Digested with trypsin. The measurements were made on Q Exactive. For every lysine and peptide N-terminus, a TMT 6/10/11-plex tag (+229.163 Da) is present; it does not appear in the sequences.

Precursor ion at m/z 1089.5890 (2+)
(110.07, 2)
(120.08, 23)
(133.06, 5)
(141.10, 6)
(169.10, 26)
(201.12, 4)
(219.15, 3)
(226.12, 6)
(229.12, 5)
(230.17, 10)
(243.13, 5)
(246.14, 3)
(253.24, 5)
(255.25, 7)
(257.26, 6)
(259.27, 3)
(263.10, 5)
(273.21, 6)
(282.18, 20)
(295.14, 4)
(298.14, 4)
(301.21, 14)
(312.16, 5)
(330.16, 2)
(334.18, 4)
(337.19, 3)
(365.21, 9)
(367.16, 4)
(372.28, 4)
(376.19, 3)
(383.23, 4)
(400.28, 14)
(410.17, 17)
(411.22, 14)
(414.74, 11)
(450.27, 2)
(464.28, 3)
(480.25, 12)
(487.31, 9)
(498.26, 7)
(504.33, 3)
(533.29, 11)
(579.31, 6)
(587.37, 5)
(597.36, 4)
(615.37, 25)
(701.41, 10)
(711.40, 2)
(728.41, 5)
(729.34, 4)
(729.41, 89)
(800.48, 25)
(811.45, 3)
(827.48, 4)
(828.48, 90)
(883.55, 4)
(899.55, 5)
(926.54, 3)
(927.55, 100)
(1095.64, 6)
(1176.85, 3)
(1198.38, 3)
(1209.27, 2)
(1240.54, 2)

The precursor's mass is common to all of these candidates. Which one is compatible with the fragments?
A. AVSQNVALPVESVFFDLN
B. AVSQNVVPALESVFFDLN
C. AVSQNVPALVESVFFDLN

Answer B: AVSQNVVPALESVFFDLN. Count the b and y ions that match: 8 for A, 10 for B and 8 for C.

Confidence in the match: 99%
Fragment annotation:
mz,ion
133.06,y(1)
246.14,y(2)
301.21,b(1)
400.28,b(2)
487.31,b(3)
615.37,b(4)
729.41,b(5)
828.48,b(6)
927.55,b(7)
1095.64,b(9)
229.12,y(2)-NH3
597.36,b(4)-H2O
711.40,b(5)-H2O
811.45,b(6)-NH3
273.21,a(1)
372.28,a(2)
587.37,a(4)
701.41,a(5)
800.48,a(6)
899.55,a(7)
141.10,internal PA-CO
169.10,internal PA
243.13,internal LE
263.10,internal FD
282.18,internal PAL
295.14,internal FF
312.16,internal LES-H2O
330.16,internal LES
334.18,internal SVF
376.19,internal FDL
410.17,internal FFD
411.22,internal PALE
498.26,internal PALES
120.08,imm. F
230.17,cleaved tag